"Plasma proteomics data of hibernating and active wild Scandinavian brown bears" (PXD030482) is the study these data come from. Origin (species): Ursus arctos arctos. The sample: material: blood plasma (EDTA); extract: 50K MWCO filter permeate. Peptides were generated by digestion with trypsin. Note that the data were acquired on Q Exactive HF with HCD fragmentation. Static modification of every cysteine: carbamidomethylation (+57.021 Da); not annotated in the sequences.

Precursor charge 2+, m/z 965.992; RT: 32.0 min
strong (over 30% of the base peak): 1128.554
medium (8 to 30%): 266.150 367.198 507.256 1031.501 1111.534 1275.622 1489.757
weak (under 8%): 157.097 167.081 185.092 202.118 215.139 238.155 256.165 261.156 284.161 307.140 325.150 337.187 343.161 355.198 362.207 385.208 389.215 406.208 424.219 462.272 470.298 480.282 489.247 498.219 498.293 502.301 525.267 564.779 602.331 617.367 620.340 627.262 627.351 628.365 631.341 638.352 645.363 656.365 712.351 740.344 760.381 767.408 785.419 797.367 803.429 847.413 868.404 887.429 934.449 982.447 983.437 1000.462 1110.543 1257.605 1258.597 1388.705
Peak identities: y2 +NK at 261.156, y4 +GA at 389.215, y5 +L at 502.301, y6 +E at 631.341, y7 +E at 760.381, y8 +S at 847.413, y9 +S at 934.449, y10 +P at 1031.501, y11 +P at 1128.554, y11++ at 564.779, y12 +F at 1275.622, y13 +L at 1388.705, y14 +T at 1489.757, b4 at 343.161, b7 +VTL at 656.365, b8 +F at 803.429, y11-H2O at 1110.543, y11-NH3 at 1111.534, y12-H2O at 1257.605, y12-NH3 at 1258.597, b4-H2O at 325.150, b5-H2O at 424.219, b6-H2O at 525.267, b7-H2O at 638.352, b8-H2O at 785.419, a7 at 628.365, internal PS-CO at 157.097, internal PS-H2O at 167.081, internal PS at 185.092, internal TL at 215.139, internal PSV-H2O at 266.150, internal PSV at 284.161, internal APSV at 355.198, internal TLF at 362.207, internal PSVT at 385.208, internal PPSSE at 498.219, internal PSVTL at 498.293, internal PPSSEE at 627.262, internal PSVTLF at 645.363
Best hit: SAPSVTLFPPSSEELGANK
P(correct): 98%
Not ruled out: none found
Formula: C85H135N21O30 | Cleavages seen: 13 of 18 | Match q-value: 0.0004 | Observed mass: 1929.969 Da | Order not fixed by the main ion series: S1-S4, G16-A17, N18-K19